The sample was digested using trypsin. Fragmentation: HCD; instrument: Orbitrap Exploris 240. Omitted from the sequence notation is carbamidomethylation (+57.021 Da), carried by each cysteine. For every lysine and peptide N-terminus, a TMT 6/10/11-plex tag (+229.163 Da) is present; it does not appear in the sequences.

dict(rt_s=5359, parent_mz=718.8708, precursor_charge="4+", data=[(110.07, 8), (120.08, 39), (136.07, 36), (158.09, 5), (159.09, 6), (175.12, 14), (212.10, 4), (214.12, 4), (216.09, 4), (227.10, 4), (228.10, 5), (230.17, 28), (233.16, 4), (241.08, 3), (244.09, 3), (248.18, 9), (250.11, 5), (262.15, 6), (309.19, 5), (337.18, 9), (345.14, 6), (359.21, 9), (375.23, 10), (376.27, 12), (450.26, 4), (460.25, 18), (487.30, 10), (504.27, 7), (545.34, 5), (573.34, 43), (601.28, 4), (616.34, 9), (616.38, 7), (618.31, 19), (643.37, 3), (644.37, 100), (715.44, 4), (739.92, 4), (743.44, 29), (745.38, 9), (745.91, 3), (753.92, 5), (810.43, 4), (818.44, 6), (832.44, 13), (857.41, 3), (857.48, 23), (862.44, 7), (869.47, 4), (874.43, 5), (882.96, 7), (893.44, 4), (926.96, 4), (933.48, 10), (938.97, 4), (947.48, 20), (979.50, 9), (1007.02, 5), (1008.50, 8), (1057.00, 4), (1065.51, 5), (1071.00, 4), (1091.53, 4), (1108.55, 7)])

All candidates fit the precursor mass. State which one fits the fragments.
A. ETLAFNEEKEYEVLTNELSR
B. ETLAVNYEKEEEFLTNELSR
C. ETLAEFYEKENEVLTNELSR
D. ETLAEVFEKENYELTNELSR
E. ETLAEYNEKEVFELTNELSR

B, peptide ETLAVNYEKEEEFLTNELSR. b and y ions with a match: 10 for A, 22 for B, 10 for C, 10 for D and 12 for E.

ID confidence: very strong
Peak annotations:
175.12 → y1
262.15 → y2
375.23 → y3
504.27 → y4
618.31 → y5
832.44 → y7
979.50 → y8
1108.55 → y9
862.44 → y12 2+
926.96 → y13 2+
1008.50 → y14 2+
1065.51 → y15 2+
359.21 → b1
460.25 → b2
573.34 → b3
644.37 → b4
743.44 → b5
857.48 → b6
753.92 → b9 2+
818.44 → b10 2+
882.96 → b11 2+
947.48 → b12 2+
158.09 → y1-NH3
601.28 → y5-NH3
1057.00 → y15-NH3 2+
938.97 → b12-NH3 2+
545.34 → a3
616.38 → a4
715.44 → a5
214.12 → int(VN)
216.09 → int(TN)
244.09 → int(NE)
345.14 → int(TNE)
487.30 → int(EK)
616.34 → int(EKE)
745.38 → int(EKEE)
120.08 → imm F
136.07 → imm Y
230.17 → intact tag